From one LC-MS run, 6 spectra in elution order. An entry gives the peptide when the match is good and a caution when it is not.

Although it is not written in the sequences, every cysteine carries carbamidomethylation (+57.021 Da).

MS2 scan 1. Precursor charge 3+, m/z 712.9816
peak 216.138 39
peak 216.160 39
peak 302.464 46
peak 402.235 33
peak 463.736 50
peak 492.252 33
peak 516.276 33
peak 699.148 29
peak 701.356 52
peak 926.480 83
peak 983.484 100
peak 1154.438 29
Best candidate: HQSGGGENDGSGAGPQGQGGPASK
Confidence: low
Peak identities: y2-H2O at 216.138, y4 at 402.235, y10++ at 463.736, y11++ at 492.252, y6 at 516.276, y8 at 701.356, y10 at 926.480, y11 at 983.484, b13 at 1154.438

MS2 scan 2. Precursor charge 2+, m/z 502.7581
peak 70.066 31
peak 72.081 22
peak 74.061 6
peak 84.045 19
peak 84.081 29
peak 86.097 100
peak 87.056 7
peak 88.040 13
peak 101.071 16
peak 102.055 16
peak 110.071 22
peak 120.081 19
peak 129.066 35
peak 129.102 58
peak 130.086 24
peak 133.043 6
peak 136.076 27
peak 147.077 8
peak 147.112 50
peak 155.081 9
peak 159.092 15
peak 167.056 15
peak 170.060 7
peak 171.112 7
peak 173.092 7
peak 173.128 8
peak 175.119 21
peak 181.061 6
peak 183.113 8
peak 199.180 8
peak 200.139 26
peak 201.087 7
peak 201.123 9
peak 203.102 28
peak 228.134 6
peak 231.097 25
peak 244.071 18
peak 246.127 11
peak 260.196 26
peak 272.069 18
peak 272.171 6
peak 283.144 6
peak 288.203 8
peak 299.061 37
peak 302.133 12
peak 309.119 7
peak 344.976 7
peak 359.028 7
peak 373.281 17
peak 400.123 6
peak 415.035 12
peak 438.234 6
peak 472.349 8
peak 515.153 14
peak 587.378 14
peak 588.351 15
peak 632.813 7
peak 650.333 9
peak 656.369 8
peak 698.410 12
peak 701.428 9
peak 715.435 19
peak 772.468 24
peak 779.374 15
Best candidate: ECQDVLLK
Confidence: very high
Precursor error: +0.8 ppm | Explained intensity: 46%
Peak identities: V immonium at 72.081, E-H2O immonium at 84.045, K-NH3 immonium at 84.081, L/I immonium at 86.097, D immonium at 88.040, Q immonium at 101.071, a1 at 102.055, y1-H2O at 129.102, y1-NH3 at 130.086, C(cam) immonium at 133.043, y1 at 147.112, y2 at 260.196, b2-H2O at 272.069, y3 at 373.281, b3-H2O at 400.123, y7++ at 438.234, y4 at 472.349, b4-H2O at 515.153, y5 at 587.378, y6-NH3 at 698.410, y6 at 715.435

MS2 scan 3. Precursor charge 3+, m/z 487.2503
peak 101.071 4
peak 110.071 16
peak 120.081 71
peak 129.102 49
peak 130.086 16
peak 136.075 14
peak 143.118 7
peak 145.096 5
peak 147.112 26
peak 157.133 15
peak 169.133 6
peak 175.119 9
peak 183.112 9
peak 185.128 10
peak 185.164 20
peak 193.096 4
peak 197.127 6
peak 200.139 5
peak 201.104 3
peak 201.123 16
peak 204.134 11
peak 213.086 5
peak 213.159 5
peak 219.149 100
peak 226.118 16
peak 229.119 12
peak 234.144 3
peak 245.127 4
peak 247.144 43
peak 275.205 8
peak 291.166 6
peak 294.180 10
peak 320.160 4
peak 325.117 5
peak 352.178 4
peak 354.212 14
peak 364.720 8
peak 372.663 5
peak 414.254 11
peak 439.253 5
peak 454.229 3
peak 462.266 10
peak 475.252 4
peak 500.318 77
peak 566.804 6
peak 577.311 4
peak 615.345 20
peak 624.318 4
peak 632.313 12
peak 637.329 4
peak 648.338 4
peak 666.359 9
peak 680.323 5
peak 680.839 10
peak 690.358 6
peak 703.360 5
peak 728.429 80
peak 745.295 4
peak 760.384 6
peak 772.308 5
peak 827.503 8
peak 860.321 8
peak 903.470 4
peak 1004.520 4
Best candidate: VPPDYKDLDNVGK
Confidence: high
Precursor error: -4.4 ppm | Explained intensity: 19%
Peak identities: y1-H2O at 129.102, y1-NH3 at 130.086, Y immonium at 136.075, y1 at 147.112, a2 at 169.133, b2 at 197.127, y2 at 204.134, b3 at 294.180, y12+++ at 454.229, y11++ at 632.313, y12++ at 680.839, y7 at 760.384

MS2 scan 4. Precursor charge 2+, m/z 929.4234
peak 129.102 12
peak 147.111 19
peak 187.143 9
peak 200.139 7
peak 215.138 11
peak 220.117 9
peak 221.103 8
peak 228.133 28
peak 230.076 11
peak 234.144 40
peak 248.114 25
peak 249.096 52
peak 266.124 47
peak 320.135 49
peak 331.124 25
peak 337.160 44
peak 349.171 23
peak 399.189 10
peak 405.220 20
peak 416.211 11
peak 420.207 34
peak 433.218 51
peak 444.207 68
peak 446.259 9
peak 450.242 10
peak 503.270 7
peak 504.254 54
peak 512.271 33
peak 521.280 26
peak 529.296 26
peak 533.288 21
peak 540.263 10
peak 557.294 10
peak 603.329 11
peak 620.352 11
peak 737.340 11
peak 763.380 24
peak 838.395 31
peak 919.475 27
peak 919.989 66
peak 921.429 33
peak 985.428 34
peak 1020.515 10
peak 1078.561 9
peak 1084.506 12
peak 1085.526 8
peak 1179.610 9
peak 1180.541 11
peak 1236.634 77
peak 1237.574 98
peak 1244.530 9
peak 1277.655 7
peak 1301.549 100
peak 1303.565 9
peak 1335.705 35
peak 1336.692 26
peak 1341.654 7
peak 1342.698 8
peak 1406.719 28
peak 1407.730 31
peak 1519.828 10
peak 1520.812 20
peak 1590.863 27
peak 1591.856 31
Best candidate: ITDNIGCVM(+15.99)TGM(+15.99)IADSK
Confidence: very high
Precursor error: +0.2 ppm | Explained intensity: 33%
Peak identities: y1-H2O at 129.102, y1 at 147.111, a2 at 187.143, b2 at 215.138, y2 at 234.144, int. TDN at 331.124, y3 at 349.171, a4 at 416.211, y4 at 420.207, b4 at 444.207, a5 at 529.296, y5 at 533.288, b5-NH3 at 540.263, b5 at 557.294, y7 at 737.340, y8 at 838.395, y9-CH4SO at 921.429, y9 at 985.428, y10 at 1084.506, y11 at 1244.530, y12 at 1301.549
Likely also present: QHALAVGTTTLSTEDIAK (2+), giving b2 at 266.124, b3 at 337.160, y4 at 446.259, b4 at 450.242, b5 at 521.280, b6 at 620.352, y7 at 763.380, y10 at 1078.561, y11 at 1179.610, y12 at 1236.634, y16 at 1590.863

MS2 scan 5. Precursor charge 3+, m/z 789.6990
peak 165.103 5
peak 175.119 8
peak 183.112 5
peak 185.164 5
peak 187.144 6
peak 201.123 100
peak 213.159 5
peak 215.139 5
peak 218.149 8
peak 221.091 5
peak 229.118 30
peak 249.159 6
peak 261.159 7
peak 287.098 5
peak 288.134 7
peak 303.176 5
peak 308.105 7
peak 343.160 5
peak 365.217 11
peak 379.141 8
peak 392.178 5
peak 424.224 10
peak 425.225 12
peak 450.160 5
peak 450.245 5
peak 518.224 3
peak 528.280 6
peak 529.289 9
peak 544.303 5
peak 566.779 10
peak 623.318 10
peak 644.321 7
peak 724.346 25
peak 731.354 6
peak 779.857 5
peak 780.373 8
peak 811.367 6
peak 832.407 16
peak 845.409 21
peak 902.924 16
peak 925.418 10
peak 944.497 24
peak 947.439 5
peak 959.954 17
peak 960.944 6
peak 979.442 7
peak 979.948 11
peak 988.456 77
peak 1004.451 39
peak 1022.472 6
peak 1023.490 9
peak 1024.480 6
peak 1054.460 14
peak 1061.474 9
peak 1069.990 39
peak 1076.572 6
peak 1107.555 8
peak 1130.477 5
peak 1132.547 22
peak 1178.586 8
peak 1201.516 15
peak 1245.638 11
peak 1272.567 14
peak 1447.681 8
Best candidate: DLYGNDLESDIKGDTSGHFQR
Confidence: very high
Precursor error: -1.0 ppm | Explained intensity: 66%
Peak identities: y1 at 175.119, a2 at 201.123, int. YG at 221.091, b2 at 229.118, int. GND at 287.098, y2 at 303.176, int. NDL at 343.160, b3 at 392.178, int. YGND at 450.160, y3 at 450.245, y10++ at 566.779, y11++ at 623.318, y5 at 644.321, y13++ at 724.346, y6 at 731.354, y14-H2O++ at 779.857, y7 at 832.407, y15++ at 845.409, y16++ at 902.924, y8 at 947.439, y17++ at 959.954, y18-H2O++ at 979.442, y18-NH3++ at 979.948, y18++ at 988.456, y9 at 1004.451, y19-NH3++ at 1061.474, y19++ at 1069.990, y10 at 1132.547, y11 at 1245.638, y13 at 1447.681
Likely also present: FCAFENSPAMYSR (2+), giving b2 at 308.105, b3 at 379.141, y8 at 925.418, y9 at 1054.460, y11 at 1272.567

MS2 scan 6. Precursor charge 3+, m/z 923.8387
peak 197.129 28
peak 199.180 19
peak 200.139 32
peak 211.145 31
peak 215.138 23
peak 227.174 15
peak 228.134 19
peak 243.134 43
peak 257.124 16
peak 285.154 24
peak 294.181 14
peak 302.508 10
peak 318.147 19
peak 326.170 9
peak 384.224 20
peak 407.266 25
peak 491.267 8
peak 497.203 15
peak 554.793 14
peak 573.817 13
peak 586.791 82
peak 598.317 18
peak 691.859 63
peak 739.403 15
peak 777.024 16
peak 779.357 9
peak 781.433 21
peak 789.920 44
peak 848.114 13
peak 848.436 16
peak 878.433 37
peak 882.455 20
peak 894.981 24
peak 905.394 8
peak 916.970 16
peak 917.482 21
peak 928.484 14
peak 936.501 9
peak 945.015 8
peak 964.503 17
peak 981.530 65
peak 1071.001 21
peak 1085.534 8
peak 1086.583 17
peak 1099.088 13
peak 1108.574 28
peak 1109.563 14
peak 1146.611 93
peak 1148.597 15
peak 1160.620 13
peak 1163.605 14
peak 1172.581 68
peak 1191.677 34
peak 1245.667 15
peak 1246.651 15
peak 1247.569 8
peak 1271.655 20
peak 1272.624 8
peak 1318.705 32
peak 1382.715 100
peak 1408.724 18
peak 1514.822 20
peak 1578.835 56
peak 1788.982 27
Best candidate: IEAGQVGINVPIPVPLPM(+15.99)FSFTGNKK
Confidence: high
Precursor error: +0.3 ppm | Explained intensity: 64%
Peak identities: int. VP at 197.129, int. QV-CO at 200.139, int. PI at 211.145, a2 at 215.138, int. QV at 228.134, b2 at 243.134, int. AGQ at 257.124, int. GQV at 285.154, int. PVP at 294.181, int. VGIN at 384.224, int. VPIP at 407.266, y10-CH4SO++ at 554.793, y10++ at 586.791, b6 at 598.317, y12++ at 691.859, y7 at 781.433, y14++ at 789.920, b9 at 882.455, y16++ at 894.981, y8 at 928.484, b10-NH3 at 964.503, b10 at 981.530, y20++ at 1086.583, y10-CH4SO at 1108.574, y10 at 1172.581, b12 at 1191.677, y12-CH4SO at 1318.705, y12 at 1382.715, y14 at 1578.835, y16 at 1788.982

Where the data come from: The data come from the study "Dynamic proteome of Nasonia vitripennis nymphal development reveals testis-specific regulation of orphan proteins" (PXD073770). Biological source: Nasonia vitripennis. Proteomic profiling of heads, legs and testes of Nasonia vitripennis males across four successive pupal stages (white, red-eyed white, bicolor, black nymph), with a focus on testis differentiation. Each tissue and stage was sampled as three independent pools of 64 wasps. Digestion was done with trypsin. The data come from Q Exactive HF.